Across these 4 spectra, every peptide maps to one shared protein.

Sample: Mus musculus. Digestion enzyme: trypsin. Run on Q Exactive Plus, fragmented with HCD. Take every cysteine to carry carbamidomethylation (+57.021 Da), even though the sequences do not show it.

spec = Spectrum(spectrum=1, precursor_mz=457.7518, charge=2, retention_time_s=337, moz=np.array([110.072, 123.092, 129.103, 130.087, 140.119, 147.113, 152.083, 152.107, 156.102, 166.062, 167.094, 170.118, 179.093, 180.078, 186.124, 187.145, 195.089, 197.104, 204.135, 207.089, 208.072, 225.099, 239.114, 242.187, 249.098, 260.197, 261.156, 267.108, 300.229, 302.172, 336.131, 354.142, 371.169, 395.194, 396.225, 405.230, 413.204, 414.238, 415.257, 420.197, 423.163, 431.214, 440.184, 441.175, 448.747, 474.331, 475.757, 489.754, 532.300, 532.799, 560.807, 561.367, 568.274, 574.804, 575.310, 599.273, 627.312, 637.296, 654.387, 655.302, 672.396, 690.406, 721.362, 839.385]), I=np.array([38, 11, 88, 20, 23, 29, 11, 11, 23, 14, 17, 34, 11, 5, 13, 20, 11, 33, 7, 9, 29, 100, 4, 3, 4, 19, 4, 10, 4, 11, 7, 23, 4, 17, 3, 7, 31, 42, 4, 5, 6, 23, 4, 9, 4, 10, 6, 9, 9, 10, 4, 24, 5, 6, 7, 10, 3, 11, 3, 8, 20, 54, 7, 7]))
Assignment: SHESK(hib)LK
Conf.: good
Fragment annotation: 147.113 y1; 260.197 y2; 474.331 y3; 561.367 y4; 690.406 y5; 414.238 y6²⁺; 225.099 b2; 354.142 b3; 441.175 b4; 655.302 b5; 129.103 y1-H2O; 130.087 y1-NH3; 242.187 y2-H2O; 672.396 y5-H2O; 405.230 y6-H2O²⁺; 207.089 b2-H2O; 336.131 b3-H2O; 423.163 b4-H2O; 637.296 b5-H2O; 197.104 a2; 627.312 a5; 448.747 precursor-H2O²⁺; 239.114 int(HE-CO); 249.098 int(HE-H2O); 267.108 int(HE); 302.172 int(SK(hib)); 413.204 int(ESK(hib)-H2O); 415.257 int(SK(hib)L); 431.214 int(ESK(hib)); 568.274 int(HESK(hib)); 110.072 Imm-H

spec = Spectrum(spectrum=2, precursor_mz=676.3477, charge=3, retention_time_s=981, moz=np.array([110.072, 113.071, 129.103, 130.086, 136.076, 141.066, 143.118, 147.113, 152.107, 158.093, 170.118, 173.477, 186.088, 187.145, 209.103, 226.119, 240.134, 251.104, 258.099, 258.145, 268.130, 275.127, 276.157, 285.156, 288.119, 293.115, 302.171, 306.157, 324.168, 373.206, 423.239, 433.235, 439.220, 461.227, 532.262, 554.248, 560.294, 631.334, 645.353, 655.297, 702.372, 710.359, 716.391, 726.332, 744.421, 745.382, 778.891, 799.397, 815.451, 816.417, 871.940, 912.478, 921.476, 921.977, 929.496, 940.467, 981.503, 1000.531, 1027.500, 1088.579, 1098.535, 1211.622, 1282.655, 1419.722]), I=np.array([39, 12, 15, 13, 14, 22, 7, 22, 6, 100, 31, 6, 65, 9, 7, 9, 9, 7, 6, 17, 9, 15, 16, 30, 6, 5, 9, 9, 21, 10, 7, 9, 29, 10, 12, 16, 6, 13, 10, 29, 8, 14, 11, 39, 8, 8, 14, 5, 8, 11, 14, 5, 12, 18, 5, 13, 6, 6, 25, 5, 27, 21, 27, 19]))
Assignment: NAVSVHHALASK(hib)ATDYEK
Conf.: good
Fragment annotation: 147.113 y1; 276.157 y2; 439.220 y3; 554.248 y4; 655.297 y5; 726.332 y6; 940.467 y7; 1027.500 y8; 1098.535 y9; 1211.622 y10; 1282.655 y11; 1419.722 y12; 710.359 y12²⁺; 778.891 y13²⁺; 871.940 y15²⁺; 921.476 y16²⁺; 186.088 b2; 285.156 b3; 745.382 b7; 816.417 b8; 929.496 b9; 1000.531 b10; 129.103 y1-H2O; 130.086 y1-NH3; 258.145 y2-H2O; 268.130 b3-NH3; 799.397 b8-NH3; 912.478 b9-NH3; 158.093 a2; 209.103 int(HA); 275.127 int(HH); 288.119 int(ATD); 293.115 int(YE); 302.171 int(SK(hib)); 306.157 int(SVH-H2O); 324.168 int(SVH); 423.239 int(VSVH); 461.227 int(SVHH); 110.072 Imm-H; 136.076 Imm-Y; 921.977 y16²⁺ isotope

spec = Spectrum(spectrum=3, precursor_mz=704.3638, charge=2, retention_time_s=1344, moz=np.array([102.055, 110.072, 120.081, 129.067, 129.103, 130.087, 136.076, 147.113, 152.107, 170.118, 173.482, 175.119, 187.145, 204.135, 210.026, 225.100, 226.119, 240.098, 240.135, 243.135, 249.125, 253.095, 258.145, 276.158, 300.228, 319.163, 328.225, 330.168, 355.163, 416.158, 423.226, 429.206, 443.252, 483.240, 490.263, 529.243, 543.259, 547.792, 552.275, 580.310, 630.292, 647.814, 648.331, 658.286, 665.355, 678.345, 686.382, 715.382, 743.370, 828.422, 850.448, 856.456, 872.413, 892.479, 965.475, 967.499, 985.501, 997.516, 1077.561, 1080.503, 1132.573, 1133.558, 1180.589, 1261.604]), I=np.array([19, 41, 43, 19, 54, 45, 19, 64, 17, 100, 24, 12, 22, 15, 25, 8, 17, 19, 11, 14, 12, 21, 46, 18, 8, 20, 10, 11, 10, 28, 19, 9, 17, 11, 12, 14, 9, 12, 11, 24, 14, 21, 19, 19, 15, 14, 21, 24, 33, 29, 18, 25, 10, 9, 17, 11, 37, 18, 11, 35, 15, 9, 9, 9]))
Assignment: LK(hib)DHYLEFEK
Conf.: good
Fragment annotation: 147.113 y1; 276.158 y2; 423.226 y3; 552.275 y4; 665.355 y5; 828.422 y6; 965.475 y7; 483.240 y7²⁺; 1080.503 y8; 647.814 y9²⁺; 328.225 b2; 443.252 b3; 580.310 b4; 743.370 b5; 856.456 b6; 985.501 b7; 1132.573 b8; 1261.604 b9; 129.103 y1-H2O; 130.087 y1-NH3; 258.145 y2-H2O; 648.331 y5-NH3; 967.499 b7-H2O; 300.228 a2; 715.382 a5; 225.100 int(DH-CO); 243.135 int(LE); 253.095 int(DH); 330.168 int(K(hib)D); 416.158 int(DHY); 529.243 int(DHYL); 543.259 int(HYLE); 630.292 int(K(hib)DHY); 102.055 Imm-E; 110.072 Imm-H; 120.081 Imm-F; 136.076 Imm-Y

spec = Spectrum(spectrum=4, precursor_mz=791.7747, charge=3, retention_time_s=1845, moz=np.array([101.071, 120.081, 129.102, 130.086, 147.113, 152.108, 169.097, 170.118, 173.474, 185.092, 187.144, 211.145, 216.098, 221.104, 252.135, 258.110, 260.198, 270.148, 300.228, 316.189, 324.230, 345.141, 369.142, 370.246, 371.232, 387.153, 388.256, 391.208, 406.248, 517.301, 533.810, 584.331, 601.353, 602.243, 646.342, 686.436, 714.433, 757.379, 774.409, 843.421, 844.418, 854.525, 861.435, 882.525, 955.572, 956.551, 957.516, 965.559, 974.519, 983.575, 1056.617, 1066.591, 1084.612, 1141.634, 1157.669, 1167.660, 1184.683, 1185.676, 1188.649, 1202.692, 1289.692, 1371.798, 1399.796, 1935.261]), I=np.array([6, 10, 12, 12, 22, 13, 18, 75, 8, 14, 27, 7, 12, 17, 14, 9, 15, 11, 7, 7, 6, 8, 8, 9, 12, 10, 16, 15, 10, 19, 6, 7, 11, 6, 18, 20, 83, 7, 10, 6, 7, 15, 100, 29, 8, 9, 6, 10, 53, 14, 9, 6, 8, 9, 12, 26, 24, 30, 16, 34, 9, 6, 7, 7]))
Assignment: FSRPLLPATTTK(hib)LSQEEQLK
Conf.: good
Fragment annotation: 147.113 y1; 260.198 y2; 388.256 y3; 517.301 y4; 646.342 y5; 774.409 y6; 861.435 y7; 974.519 y8; 1188.649 y9; 1289.692 y10; 391.208 b3; 601.353 b5; 714.433 b6; 406.248 b7²⁺; 882.525 b8; 983.575 b9; 1084.612 b10; 1185.676 b11; 1399.796 b12; 129.102 y1-H2O; 130.086 y1-NH3; 370.246 y3-H2O; 371.232 y3-NH3; 757.379 y6-NH3; 843.421 y7-H2O; 844.418 y7-NH3; 965.559 b9-H2O; 533.810 b10-H2O²⁺; 1167.660 b11-H2O; 584.331 b11-H2O²⁺; 686.436 a6; 854.525 a8; 955.572 a9; 1157.669 a11; 1371.798 a12; 169.097 int(PA); 211.145 int(PL); 216.098 int(SQ); 252.135 int(PAT-H2O); 258.110 int(QE); 270.148 int(PAT); 316.189 int(TK(hib)); 324.230 int(PLL); 345.141 int(SQE); 369.142 int(QEE-H2O); 387.153 int(QEE); 101.071 Imm-Q; 120.081 Imm-F

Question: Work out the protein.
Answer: PH and SEC7 domain-containing protein 3 (Psd3, Q2PFD7).

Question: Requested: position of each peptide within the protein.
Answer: NAVSVHHALASKATDYEK (833-850), FSRPLLPATTTKLSQEEQLK (904-923), SHESKLK (924-930), LKDHYLEFEK (958-967).

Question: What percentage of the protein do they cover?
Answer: Coverage = 55/1037 residues = 5%.